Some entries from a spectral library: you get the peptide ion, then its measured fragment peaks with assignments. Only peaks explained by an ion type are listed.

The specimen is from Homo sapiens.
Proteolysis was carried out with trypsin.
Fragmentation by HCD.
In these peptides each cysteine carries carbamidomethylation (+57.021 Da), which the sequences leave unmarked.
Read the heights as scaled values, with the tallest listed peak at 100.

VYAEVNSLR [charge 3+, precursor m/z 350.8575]
136.076:100.0 Y immonium
471.267:45.0 y4-H2O
235.144:41.5 a2
207.113:29.6 internal YA-CO
175.119:27.3 y1
570.339:23.1 y5-H2O
201.087:22.2 internal AE
173.092:21.6 internal AE-CO
263.139:19.9 b2
489.278:15.8 y4
375.235:12.1 y3
334.176:11.9 b3
183.112:6.7 internal SL-H2O
699.380:6.6 y6-H2O
364.148:6.5 internal YAE
235.108:6.1 internal YA
357.223:6.1 y3-H2O
770.416:5.2 y7-H2O
588.348:4.9 y5
158.093:4.6 y1-NH3
288.203:4.0 y2
201.123:3.6 internal SL
300.156:2.8 internal AEV
173.128:2.2 internal SL-CO
Conf.: almost certain

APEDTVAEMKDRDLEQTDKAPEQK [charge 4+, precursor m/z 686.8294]
129.102:100.0 y1-H2O
141.102:65.9 a2
669.073:53.9 y23(4+)
169.097:42.2 b2
501.267:42.0 y4
669.322:42.0 y23(4+) isotope
147.113:40.8 y1
258.145:31.6 y2-NH3
275.171:27.6 y2
342.129:27.5 internal PED
102.055:27.4 E immonium
130.086:26.7 y1-NH3
816.398:23.2 y21(3+)
859.408:21.3 y22(3+)
572.305:20.9 y5
1067.020:19.6 y18(2+) isotope
257.160:19.6 y2-H2O
298.139:19.0 b3
101.071:15.6 Q immonium
104.053:15.0 M immonium
744.366:14.2 y19(3+)
711.341:14.1 y18(3+)
1066.522:13.6 y18(2+)
346.124:11.5 internal EDT
328.115:11.5 internal EDT-H2O
355.162:11.4 internal PEQ
916.469:11.4 y8
700.402:11.2 y6
966.472:10.7 y16(2+)
1030.983:9.4 y17(2+)
Conf.: almost certain

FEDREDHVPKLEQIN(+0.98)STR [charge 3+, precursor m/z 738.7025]
593.828:100.0 y10(2+)
1028.450:51.7 b8
1186.650:44.4 y10
465.193:36.2 b7(2+)
961.501:34.3 y8
792.318:27.5 b6
929.380:26.7 b7
848.413:20.4 y7
226.156:18.4 internal PK
1000.457:17.7 a8
363.201:15.0 y3
514.727:14.8 b8(2+)
719.371:14.3 y6
732.700:12.9 prec-H2O(3+)
711.892:10.5 y12(2+)
646.668:10.4 y16(3+)
545.302:8.4 y9(2+)
675.336:7.6 b11-NH3(2+)
591.313:7.4 y5
478.227:6.6 y4
643.359:5.9 y11(2+)
674.837:5.8 b11-H2O(2+)
748.369:5.5 b12(2+)
684.346:5.2 b11(2+) isotope
1089.596:5.0 y9
339.240:5.0 internal PKL
237.135:4.1 internal HV
585.314:4.0 y10-NH3(2+)
683.847:3.9 b11(2+)
110.072:2.3 H immonium
627.803:2.3 b10(2+) isotope
175.120:2.1 y1
627.307:1.9 b10(2+)
209.140:1.9 internal HV-CO
468.286:1.7 internal PKLE
926.459:1.6 b15(2+)
702.352:1.5 y6-NH3
120.082:1.4 F immonium
Conf.: almost certain